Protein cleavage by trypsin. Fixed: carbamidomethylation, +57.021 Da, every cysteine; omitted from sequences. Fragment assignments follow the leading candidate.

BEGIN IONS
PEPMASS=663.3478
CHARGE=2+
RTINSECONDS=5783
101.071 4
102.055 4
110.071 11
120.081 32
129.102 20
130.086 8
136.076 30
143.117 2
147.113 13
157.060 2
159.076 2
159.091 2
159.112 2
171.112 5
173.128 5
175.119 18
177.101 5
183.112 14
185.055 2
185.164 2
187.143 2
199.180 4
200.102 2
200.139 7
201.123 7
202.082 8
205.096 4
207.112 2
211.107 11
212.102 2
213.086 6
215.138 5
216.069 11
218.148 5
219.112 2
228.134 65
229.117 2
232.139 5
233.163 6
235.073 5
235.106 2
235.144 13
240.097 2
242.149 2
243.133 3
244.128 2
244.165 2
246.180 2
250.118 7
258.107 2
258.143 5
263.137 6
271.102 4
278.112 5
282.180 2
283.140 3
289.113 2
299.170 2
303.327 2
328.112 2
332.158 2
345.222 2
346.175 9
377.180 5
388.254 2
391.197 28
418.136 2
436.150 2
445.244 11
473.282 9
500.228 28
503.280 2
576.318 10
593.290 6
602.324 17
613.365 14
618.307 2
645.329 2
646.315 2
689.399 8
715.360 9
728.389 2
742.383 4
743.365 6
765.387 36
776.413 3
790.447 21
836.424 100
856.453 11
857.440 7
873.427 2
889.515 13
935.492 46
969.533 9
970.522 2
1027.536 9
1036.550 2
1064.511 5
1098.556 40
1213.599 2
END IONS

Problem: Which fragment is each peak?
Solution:
- y_1, 175.119
- y_2, 232.139
- y_3, 345.222
- y_4, 473.282
- y_5, 602.324
- y_6, 765.387
- y_7, 836.424
- y_8, 935.492
- y_9, 1098.556
- b_2, 228.134
- b_3, 391.197
- b_2-NH3, 211.107
- a_2, 200.139
- int VA-CO, 143.117
- int VA, 171.112
- int AY-CO, 207.112
- int AY, 235.106
- int YV-CO, 235.144
- int EQ-H2O, 240.097
- int QI, 242.149
- int NY-CO, 250.118
- int EQ, 258.107
- int YV, 263.137
- int NY, 278.112
- int QIG, 299.170
- int NYV, 377.180
- imm. Q, 101.071
- imm. E, 102.055
- imm. Y, 136.076

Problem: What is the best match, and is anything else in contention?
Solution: LNYVAYEQIGR (99%)

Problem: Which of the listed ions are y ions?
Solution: y1, y2, y3, y4, y5, y6, y7, y8 and y9.